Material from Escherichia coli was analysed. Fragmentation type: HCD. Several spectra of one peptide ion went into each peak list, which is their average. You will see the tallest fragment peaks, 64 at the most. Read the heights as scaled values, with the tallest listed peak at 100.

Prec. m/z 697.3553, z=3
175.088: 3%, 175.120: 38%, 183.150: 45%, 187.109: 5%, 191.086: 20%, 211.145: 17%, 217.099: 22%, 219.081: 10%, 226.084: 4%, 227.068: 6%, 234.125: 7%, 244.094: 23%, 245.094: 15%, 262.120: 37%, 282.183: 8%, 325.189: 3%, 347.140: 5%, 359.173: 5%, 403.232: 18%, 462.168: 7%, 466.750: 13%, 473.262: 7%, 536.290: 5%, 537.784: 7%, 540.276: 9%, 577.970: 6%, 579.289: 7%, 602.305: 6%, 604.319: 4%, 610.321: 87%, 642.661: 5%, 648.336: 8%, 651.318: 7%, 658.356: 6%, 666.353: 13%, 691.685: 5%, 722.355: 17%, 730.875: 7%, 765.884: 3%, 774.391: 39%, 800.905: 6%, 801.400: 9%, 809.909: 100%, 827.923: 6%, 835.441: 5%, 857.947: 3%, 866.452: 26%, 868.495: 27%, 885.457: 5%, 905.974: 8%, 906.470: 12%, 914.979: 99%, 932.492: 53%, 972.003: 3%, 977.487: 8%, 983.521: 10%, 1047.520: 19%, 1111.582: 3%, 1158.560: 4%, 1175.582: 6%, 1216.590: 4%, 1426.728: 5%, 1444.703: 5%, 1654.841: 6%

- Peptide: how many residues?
  A total of 18 residues.

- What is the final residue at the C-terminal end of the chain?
  It is arginine (R).

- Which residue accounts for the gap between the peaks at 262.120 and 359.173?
  gap=97.053; residue=proline (P); residue mass=97.053

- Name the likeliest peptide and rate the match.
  {"FNPIASEKEEGTRLDLDR": "99%"}

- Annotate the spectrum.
  * 175.120 = y1
* 403.232 = y3
* 473.262 = y8 2+
* 537.784 = y9 2+
* 602.305 = y10 2+
* 666.353 = y11 2+
* 730.875 = y12 2+
* 774.391 = y13 2+
* 809.909 = y14 2+
* 866.452 = y15 2+
* 577.970 = y15 3+
* 914.979 = y16 2+
* 610.321 = y16 3+
* 972.003 = y17 2+
* 648.336 = y17 3+
* 262.120 = b2
* 359.173 = b3
* 722.355 = y12-NH3 2+
* 765.884 = y13-NH3 2+
* 800.905 = y14-H2O 2+
* 801.400 = y14-NH3 2+
* 905.974 = y16-H2O 2+
* 906.470 = y16-NH3 2+
* 245.094 = b2-NH3
* 234.125 = a2
* 691.685 = prec-NH3 3+
* 183.150 = internal PI-CO
* 211.145 = internal PI
* 282.183 = internal PIA
* 325.189 = internal NPI